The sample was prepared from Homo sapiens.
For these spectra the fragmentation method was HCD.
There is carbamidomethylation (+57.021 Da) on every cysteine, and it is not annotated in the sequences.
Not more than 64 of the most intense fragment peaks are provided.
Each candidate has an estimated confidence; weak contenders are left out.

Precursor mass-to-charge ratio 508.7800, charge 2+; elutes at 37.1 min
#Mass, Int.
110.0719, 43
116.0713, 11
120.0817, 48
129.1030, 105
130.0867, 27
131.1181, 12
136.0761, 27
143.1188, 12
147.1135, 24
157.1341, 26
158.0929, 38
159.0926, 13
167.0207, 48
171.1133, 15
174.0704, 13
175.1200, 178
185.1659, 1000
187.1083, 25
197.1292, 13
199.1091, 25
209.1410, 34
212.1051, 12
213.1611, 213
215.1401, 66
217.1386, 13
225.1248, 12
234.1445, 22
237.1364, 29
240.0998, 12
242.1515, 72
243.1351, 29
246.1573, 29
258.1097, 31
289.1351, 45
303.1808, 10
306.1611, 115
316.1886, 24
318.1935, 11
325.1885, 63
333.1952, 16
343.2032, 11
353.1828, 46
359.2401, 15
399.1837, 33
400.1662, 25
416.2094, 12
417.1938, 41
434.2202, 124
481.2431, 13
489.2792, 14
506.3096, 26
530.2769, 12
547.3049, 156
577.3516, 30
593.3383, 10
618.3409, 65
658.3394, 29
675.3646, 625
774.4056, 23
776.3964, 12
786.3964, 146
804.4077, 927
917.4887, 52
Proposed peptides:
#1 VIEGALQMR	0.90
PTMs: none | Elemental formula: C43H77N13O13S | Calculated mass: 1015.5485 Da | Bonds covered: 8 of 8 | Measured neutral mass: 1015.545 Da
Interpreted peaks: 158.0929 is y1-NH3, 175.1200 is y1, 185.1659 is a2, 213.1611 is b2, 215.1401 is int IE-CO, 225.1248 is int IE-H2O, 240.0998 is int EGA-H2O, 242.1515 is int LQ, 243.1351 is int IE, 258.1097 is int EGA, 289.1351 is y2-NH3, 306.1611 is y2, 416.2094 is y3-H2O, 417.1938 is y3-NH3, 434.2202 is y3, 530.2769 is y4-NH3, 547.3049 is y4, 618.3409 is y5, 658.3394 is y6-NH3, 675.3646 is y6, 786.3964 is y7-H2O, 804.4077 is y7, 917.4887 is y8